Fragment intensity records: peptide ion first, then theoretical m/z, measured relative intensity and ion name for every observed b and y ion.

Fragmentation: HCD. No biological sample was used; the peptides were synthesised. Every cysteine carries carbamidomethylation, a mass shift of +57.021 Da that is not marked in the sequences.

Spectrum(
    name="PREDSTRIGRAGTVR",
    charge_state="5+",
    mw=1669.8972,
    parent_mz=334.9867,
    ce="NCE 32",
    peaks=[(127.584, 0.032, "b2^2+"), (175.119, 0.505, "y1"), (192.106, 0.032, "b3^2+"), (249.619, 0.137, "b4^2+"), (254.161, 0.253, "b2"), (274.187, 0.179, "y2"), (281.475, 0.032, "b7^3+"), (293.135, 0.021, "b5^2+"), (330.201, 0.032, "y6^2+"), (358.712, 0.389, "y7^2+"), (362.888, 0.200, "y10^3+"), (375.235, 0.105, "y3"), (390.211, 0.168, "b10^3+"), (391.899, 1.000, "y11^3+"), (415.254, 0.442, "y8^2+"), (421.709, 0.042, "b7^2+"), (430.241, 0.326, "y12^3+"), (432.257, 0.253, "y4"), (432.897, 0.011, "b12^3+"), (466.580, 0.011, "b13^3+"), (473.255, 0.326, "y13^3+"), (498.231, 0.074, "b4"), (499.602, 0.011, "b14^3+"), (503.294, 0.179, "y5"), (506.762, 0.032, "b9^2+"), (585.263, 0.032, "b5")]
)

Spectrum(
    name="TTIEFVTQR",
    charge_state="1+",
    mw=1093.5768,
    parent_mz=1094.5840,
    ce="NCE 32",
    peaks=[(175.119, 0.650, "y1"), (203.103, 0.130, "b2"), (303.178, 0.140, "y2"), (404.225, 0.120, "y3"), (445.229, 0.480, "b4"), (592.298, 0.410, "b5"), (650.362, 1.000, "y5"), (691.366, 0.140, "b6")]
)

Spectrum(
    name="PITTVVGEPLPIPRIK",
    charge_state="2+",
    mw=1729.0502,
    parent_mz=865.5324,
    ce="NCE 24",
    peaks=[(147.113, 0.090, "y1"), (211.144, 0.160, "b2"), (260.197, 0.020, "y2"), (312.192, 0.240, "b3"), (413.239, 0.210, "b4"), (512.308, 0.420, "b5"), (513.351, 0.550, "y4"), (611.376, 0.430, "b6"), (626.435, 0.020, "y5"), (668.398, 0.060, "b7"), (709.940, 0.050, "y13^2+"), (723.488, 0.360, "y6"), (735.938, 0.020, "b14^2+"), (760.464, 0.350, "y14^2+"), (792.480, 0.110, "b15^2+"), (797.440, 0.470, "b8"), (817.006, 0.080, "y15^2+"), (836.572, 0.040, "y7"), (894.493, 0.020, "b9"), (933.624, 1.000, "y8"), (1007.577, 0.170, "b10"), (1062.667, 0.160, "y9"), (1104.630, 0.030, "b11"), (1119.688, 0.800, "y10"), (1217.714, 0.230, "b12"), (1218.757, 0.800, "y11"), (1317.825, 0.110, "y12"), (1418.873, 0.090, "y13"), (1519.921, 0.130, "y14")]
)

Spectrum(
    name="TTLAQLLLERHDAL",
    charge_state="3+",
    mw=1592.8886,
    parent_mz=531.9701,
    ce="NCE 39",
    peaks=[(132.102, 0.370, "y1"), (203.103, 0.450, "b2"), (203.139, 0.070, "y2"), (306.167, 0.040, "y5^2+"), (455.225, 0.130, "y4"), (483.772, 0.080, "y8^2+"), (540.314, 0.100, "y9^2+"), (611.326, 0.290, "y5"), (639.862, 0.160, "y11^2+"), (740.369, 0.580, "y6"), (853.453, 1.000, "y7"), (966.537, 0.960, "y8"), (1079.621, 0.560, "y9"), (1207.679, 0.090, "y10"), (1278.716, 0.110, "y11")]
)

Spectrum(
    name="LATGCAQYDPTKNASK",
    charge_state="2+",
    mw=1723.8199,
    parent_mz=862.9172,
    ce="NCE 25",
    peaks=[(147.113, 0.060, "y1"), (185.128, 0.070, "b2"), (234.145, 0.150, "y2"), (286.176, 0.030, "b3"), (305.182, 0.070, "y3"), (343.198, 0.020, "b4"), (419.225, 0.180, "y4"), (503.228, 0.070, "b5"), (547.320, 0.060, "y5"), (574.265, 0.080, "b6"), (576.288, 0.020, "y10^2+"), (611.807, 0.020, "y11^2+"), (691.822, 0.110, "y12^2+"), (702.324, 0.120, "b7"), (720.333, 0.320, "y13^2+"), (745.420, 0.930, "y7"), (746.348, 0.070, "b14^2+"), (770.857, 1.000, "y14^2+"), (789.865, 0.060, "b15^2+"), (806.375, 0.210, "y15^2+"), (860.447, 0.290, "y8"), (865.387, 0.120, "b8"), (980.414, 0.550, "b9"), (1023.511, 0.310, "y9"), (1151.569, 0.150, "y10"), (1178.515, 0.040, "b11"), (1222.606, 0.230, "y11"), (1306.610, 0.060, "b12"), (1382.637, 0.050, "y12"), (1420.653, 0.030, "b13"), (1439.658, 0.060, "y13"), (1491.690, 0.110, "b14"), (1540.706, 0.030, "y14"), (1578.722, 0.050, "b15")]
)